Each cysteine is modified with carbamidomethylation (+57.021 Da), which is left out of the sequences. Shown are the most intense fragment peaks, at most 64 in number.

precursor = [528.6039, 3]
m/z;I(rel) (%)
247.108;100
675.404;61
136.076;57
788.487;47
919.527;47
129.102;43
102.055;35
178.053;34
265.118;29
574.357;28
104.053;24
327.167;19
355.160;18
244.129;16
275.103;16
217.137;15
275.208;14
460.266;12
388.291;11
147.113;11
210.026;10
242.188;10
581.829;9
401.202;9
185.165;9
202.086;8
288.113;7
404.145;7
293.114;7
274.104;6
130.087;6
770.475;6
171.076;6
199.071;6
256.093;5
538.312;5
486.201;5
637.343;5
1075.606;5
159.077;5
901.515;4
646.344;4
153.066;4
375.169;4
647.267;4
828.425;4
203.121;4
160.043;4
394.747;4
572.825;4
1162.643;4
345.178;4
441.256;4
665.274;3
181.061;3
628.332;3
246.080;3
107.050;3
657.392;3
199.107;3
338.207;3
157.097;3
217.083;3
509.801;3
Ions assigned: y1 +K (147.113); y2 +K (275.208); y3 +L (388.291); y5 +GE (574.357); y6 +T (675.404); y6^2 (338.207); y7 +L (788.487); y7^2 (394.747); y8 +M (919.527); y8^2 (460.266); y9^2 +V (509.801); y10 +G (1075.606); y10^2 (538.312); y11 +S (1162.643); y11^2 (581.829); y12^2 +E (646.344); b2 +EY (293.114); b6 (665.274); y1-H2O (129.102); y1-NH3 (130.087); y6-H2O (657.392); y7-H2O (770.475); y8-H2O (901.515); y11-H2O^2 (572.825); y12-H2O^2 (637.343); b2-H2O (275.103); b3-H2O (404.145); b6-H2O (647.267); a1 (102.055); a2 (265.118); internal GV (157.097); internal TG (159.077); internal ES-H2O (199.071); internal ES (217.083); internal LK (242.188); internal SGV (244.129); internal ESG-H2O (256.093); internal ESG (274.104); internal SGVM (375.169); internal LTGE (401.202); immonium M (104.053); immonium Y (136.076)
Putative IDs:
1. EYESGVMLTGELKK (0.99)
Modifications: none
Elemental formula: C69H114N16O24S
Precursor error: -0.9 ppm
Neutral mass: 1582.790 Da

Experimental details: The proteins had been digested by trypsin. The instrument was Q Exactive, and the fragmentation method was HCD.